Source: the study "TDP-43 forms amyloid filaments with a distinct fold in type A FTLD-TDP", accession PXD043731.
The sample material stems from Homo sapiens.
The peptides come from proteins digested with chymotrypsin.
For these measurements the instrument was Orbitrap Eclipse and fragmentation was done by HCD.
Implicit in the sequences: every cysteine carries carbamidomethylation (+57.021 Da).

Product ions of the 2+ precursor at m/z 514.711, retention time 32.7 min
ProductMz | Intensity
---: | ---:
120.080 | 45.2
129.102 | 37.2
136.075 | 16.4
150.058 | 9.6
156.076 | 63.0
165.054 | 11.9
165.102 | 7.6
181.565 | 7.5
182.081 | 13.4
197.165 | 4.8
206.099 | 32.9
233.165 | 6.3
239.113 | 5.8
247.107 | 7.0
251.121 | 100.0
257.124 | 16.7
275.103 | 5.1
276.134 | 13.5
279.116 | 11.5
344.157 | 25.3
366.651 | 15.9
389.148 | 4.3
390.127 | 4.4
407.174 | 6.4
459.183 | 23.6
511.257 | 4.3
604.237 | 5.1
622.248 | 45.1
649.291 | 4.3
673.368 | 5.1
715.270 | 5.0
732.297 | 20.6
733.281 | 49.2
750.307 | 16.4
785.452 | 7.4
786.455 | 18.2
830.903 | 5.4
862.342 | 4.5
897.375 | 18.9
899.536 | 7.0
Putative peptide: MFQYDSTH (99%)
Modifications: none; Chemical formula: C45H61N11O15S; Theoretical neutral mass: 1027.4069 Da; Intensity explained: 70%; Cleavages seen: 7 of 7; From protein: Glyceraldehyde-3-phosphate dehydrogenase (GAPDH, P04406); Cleavage: one end was not made by the enzyme; Order not fixed by the main ion series: none
Assigned peaks: 156.076 -> y1; 257.124 -> y2; 344.157 -> y3; 459.183 -> y4; 622.248 -> y5; 750.307 -> y6; 897.375 -> y7; 279.116 -> b2; 407.174 -> b3; 239.113 -> y2-H2O; 604.237 -> y5-H2O; 732.297 -> y6-H2O; 733.281 -> y6-NH3; 366.651 -> y6-H2O^2; 251.121 -> a2; 276.134 -> internal FQ; 120.080 -> imm F; 136.075 -> imm Y